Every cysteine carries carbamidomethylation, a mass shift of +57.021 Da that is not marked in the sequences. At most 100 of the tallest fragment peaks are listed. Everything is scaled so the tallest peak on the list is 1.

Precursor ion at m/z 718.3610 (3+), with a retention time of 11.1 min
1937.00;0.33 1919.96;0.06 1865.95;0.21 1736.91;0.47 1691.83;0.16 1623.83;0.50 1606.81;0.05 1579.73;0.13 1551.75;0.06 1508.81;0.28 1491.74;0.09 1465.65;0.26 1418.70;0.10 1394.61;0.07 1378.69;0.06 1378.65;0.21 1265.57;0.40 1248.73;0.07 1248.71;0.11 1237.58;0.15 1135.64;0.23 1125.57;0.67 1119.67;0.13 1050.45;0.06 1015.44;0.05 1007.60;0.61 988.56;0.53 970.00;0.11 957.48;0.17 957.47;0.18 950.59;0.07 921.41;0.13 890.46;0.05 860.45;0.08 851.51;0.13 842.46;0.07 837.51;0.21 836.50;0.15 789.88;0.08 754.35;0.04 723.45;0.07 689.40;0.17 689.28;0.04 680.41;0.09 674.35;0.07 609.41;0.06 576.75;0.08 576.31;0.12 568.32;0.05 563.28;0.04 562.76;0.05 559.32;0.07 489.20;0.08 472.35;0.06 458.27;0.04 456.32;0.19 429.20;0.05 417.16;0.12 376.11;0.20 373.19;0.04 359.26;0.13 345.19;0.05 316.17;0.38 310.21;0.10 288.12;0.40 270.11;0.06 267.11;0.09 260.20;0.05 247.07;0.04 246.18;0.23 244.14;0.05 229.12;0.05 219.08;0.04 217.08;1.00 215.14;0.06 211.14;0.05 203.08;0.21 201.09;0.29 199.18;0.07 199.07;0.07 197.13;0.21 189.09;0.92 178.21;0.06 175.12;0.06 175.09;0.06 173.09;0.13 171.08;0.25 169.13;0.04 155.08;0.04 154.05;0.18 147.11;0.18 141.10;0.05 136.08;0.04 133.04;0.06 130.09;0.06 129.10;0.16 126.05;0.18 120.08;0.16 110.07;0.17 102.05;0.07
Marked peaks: 147.11 = y1 +K; 246.18 = y2 +V; 359.26 = y3 +I; 472.35 = y4 +L; 609.41 = y5 +H; 723.45 = y6 +N; 851.51 = y7 +Q; 988.56 = y8 +H; 1135.64 = y9 +F; 568.32 = y9 2+; 1248.73 = y10 +L; 1508.81 = y12 +ME; 1623.83 = y13 +D; 1736.91 = y14 +I; 1865.95 = y15 +E; 1937.00 = y16 +A; 217.08 = b2 +SE; 288.12 = b3 +A; 417.16 = b4 +E; 129.10 = y1-H2O; 130.09 = y1-NH3; 1606.81 = y13-NH3; 860.45 = y14-NH3 2+; 1919.96 = y16-NH3; 199.07 = b2-H2O; 270.11 = b3-H2O; 189.09 = a2; 173.09 = EA-CO internal; 201.09 = EA internal; 219.08 = DM-CO internal; 229.12 = ID internal; 247.07 = DM internal; 376.11 = DME internal; 429.20 = AEID internal; 489.20 = EIDM internal; 102.05 = imm. E; 110.07 = imm. H; 120.08 = imm. F
First choice: SEAEIDMELFHQNHLIVK (confidence 99%)
Mods: none | Chemical formula: C95H149N25O30S | Theoretical neutral mass: 2152.0623 Da | Precursor mass error: -0.5 ppm | Bonds covered: 15 of 17 | Neutral mass: 2152.061 Da | Order not shown by the fragments: S1-E2, M7-E8

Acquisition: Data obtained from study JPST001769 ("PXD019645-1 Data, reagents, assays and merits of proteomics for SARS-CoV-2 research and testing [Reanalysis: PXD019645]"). Protein cleavage by trypsin. Run on Orbitrap Fusion Lumos.